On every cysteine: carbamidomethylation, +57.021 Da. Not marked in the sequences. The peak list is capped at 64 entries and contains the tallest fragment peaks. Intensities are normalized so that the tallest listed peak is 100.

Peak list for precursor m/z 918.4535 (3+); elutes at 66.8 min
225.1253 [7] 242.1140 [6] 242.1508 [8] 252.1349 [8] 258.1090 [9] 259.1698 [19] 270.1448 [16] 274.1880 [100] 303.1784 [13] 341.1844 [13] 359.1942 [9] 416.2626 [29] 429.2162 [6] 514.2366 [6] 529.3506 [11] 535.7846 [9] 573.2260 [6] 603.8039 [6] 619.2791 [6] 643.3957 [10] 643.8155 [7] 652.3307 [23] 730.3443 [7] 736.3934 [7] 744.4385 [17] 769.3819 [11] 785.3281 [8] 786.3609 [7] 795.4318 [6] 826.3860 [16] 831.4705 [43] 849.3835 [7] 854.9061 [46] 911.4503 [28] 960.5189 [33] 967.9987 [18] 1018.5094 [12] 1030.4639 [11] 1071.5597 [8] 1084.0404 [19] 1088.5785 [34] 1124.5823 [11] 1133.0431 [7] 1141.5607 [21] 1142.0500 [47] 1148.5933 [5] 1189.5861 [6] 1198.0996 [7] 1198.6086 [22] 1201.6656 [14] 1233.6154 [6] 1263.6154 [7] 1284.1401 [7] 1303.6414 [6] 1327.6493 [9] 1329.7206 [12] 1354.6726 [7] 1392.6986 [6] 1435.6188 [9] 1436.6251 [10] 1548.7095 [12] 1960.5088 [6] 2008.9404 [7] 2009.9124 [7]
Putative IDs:
- VSTAIDMTLIGNSFPPSSGEFRGDVR (almost certain, 99%)
Theoretical neutral mass: 2752.3490 Da; Bonds covered: 16 of 25; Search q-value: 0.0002; Observed mass: 2752.339 Da; Order not fixed by the main ion series: P16-D24, V25-R26
Interpreted peaks: {"y2": 274.1880, "y16^2+": 854.9061, "y17^2+": 911.4503, "y12^2+": 652.3307, "b12-H2O": 1198.6086, "y21^2+": 1141.5607, "y20^2+": 1084.0404, "y18^2+": 967.9987, "b3-H2O": 270.1448, "y15^2+": 826.3860, "b4-H2O": 341.1844, "y19^2+": 1018.5094, "y14^2+": 769.3819, "b4": 359.1942, "y25^2+": 1327.6493, "y12-NH3^2+": 643.8155, "y24^2+": 1284.1401, "y21-NH3^2+": 1133.0431, "y22^2+": 1198.0996, "y11^2+": 603.8039, "y23^2+": 1233.6154, "b13": 1303.6414, "y4-NH3": 429.2162, "y22-NH3^2+": 1189.5861}

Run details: The study sought Arabidopsis apoplastic proteases that cleave bacterial flagellin at the C-terminus of the flg22 epitope. Proteins secreted into submerged culture medium were separated by native two-dimensional electrophoresis, active gel pieces were found with a fluorescence-quenching substrate and identified by in-gel digestion proteomics. Flagellin digests made with medium from wild-type and subtilase mutant plants were compared, and the leaf apoplast proteome was compared with the submerged culture medium proteome. Conditions of this sample: organism: Arabidopsis thaliana; strain: Columbia; material: submerged culture medium; genotype: wild type; medium: B5 liquid medium with 1% sucrose; extract: Lys-C/trypsin digest. Proteins were proteolysed with trypsin. The fragmentation method was HCD, and the measurements were made on Q Exactive.